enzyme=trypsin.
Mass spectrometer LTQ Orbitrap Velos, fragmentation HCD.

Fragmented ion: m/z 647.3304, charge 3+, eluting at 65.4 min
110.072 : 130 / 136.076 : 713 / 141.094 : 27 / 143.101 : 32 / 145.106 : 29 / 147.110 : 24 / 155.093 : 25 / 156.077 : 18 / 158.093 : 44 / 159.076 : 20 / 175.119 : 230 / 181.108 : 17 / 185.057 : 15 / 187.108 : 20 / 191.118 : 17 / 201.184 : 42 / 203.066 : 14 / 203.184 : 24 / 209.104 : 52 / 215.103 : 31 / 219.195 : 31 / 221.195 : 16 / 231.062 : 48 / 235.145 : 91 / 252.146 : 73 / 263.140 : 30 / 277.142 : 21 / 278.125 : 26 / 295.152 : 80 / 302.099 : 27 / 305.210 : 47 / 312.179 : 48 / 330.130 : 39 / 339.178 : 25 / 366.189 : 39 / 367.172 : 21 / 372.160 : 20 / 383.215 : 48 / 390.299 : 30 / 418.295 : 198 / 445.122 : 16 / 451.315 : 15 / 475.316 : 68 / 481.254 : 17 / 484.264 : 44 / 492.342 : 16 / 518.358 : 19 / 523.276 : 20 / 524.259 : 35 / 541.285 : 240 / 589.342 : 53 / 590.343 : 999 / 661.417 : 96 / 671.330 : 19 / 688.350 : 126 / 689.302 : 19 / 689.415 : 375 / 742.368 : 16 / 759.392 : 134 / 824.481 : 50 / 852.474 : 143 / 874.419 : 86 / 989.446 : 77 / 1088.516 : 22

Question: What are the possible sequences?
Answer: (+304.21)-LGDVYVN(+0.98)DAFGTAHR (confidence 99%)

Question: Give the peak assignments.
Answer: b3 = 590.343, immonium Y = 136.076, b4 = 689.415, y5 = 541.285, y1 = 175.119, b1 = 418.295, b5 = 852.474, y7 = 759.392, immonium H = 110.072, y6 = 688.350, a4 = 661.417, internal VY-CO = 235.145, y8 = 874.419, y2-NH3 = 295.152, y9 = 989.446, b2 = 475.316, internal AH = 209.104, a5 = 824.481, y3 = 383.215, y2 = 312.179, internal N(+0.98)D = 231.062, intact tag = 305.210, y1-NH3 = 158.093, y4 = 484.264, y3-NH3 = 366.189, internal VN(+0.98)D = 330.130, y5-NH3 = 524.259, internal DV = 215.103, a1 = 390.299, internal VY = 263.140, internal N(+0.98)DA = 302.099, y10 = 1088.516, internal GTAH = 367.172, internal GT = 159.076, internal DV-CO = 187.108, y5-H2O = 523.276, y6-NH3 = 671.330, internal AH-CO = 181.108, y7-NH3 = 742.368, internal N(+0.98)D-CO = 203.066

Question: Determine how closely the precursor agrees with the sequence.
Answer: A theoretical m/z of 647.3320 puts the error at -2.5 ppm.

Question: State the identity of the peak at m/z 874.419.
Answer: For m/z 874.419, the assignment is y8: the last 8 residues (DAFGTAHR), charge 1+.

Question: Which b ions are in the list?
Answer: b1, b2, b3, b4 and b5.